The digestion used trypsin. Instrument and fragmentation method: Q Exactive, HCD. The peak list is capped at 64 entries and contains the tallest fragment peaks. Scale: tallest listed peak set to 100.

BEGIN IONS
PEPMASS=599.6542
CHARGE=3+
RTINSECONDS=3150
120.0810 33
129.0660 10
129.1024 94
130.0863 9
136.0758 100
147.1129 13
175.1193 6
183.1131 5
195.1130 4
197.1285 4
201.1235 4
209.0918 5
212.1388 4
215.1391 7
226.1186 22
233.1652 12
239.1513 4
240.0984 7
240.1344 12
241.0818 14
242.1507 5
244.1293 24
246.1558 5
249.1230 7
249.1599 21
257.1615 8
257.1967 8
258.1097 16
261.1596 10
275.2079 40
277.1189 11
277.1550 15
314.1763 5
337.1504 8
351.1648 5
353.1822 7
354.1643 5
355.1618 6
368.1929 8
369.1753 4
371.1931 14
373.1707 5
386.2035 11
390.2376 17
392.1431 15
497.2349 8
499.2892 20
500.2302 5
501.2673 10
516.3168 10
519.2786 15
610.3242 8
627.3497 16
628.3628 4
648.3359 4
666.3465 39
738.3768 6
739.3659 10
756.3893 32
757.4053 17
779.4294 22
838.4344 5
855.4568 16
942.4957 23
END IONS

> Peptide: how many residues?
14 residues in total.

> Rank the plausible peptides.
KQELQEVYLFEDKK
Match confidence: 99%

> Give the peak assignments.
- y1, 147.1129
- y2, 275.2079
- y3, 390.2376
- y4, 519.2786
- y5, 666.3465
- y6, 779.4294
- y7, 942.4957
- b2, 257.1615
- b3, 386.2035
- b4, 499.2892
- b5, 627.3497
- b5^2+, 314.1763
- b6, 756.3893
- b7, 855.4568
- y1-H2O, 129.1024
- y1-NH3, 130.0863
- y2-H2O, 257.1967
- y4-H2O, 501.2673
- y5-H2O, 648.3359
- b2-H2O, 239.1513
- b2-NH3, 240.1344
- b2-H2O^2+, 120.0810
- b3-H2O, 368.1929
- b3-NH3, 369.1753
- b5-NH3, 610.3242
- b6-H2O, 738.3768
- b6-NH3, 739.3659
- b7-NH3, 838.4344
- internal-LF-CO, 233.1652
- internal-QE-H2O, 240.0984
- internal-LQ, 242.1507
- internal-DK, 244.1293
- internal-FE-CO, 249.1230
- internal-YL-CO, 249.1599
- internal-QE, 258.1097
- internal-LF, 261.1596
- internal-FE, 277.1189
- internal-YL, 277.1550
- internal-QEL-H2O, 353.1822
- internal-EDK-H2O, 355.1618
- internal-QEL, 371.1931
- internal-EDK, 373.1707
- internal-FED, 392.1431
- immonium Y, 136.0758

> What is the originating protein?
Peptidase S9 prolyl oligopeptidase catalytic domain-containing protein (TDE_0100, Q73RI8), residues 367 to 380.

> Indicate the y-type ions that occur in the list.
y1, y2, y3, y4, y5, y6 and y7.

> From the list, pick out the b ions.
b2, b3, b4, b5, b6 and b7.

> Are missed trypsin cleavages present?
2 missed: after K1 and K13.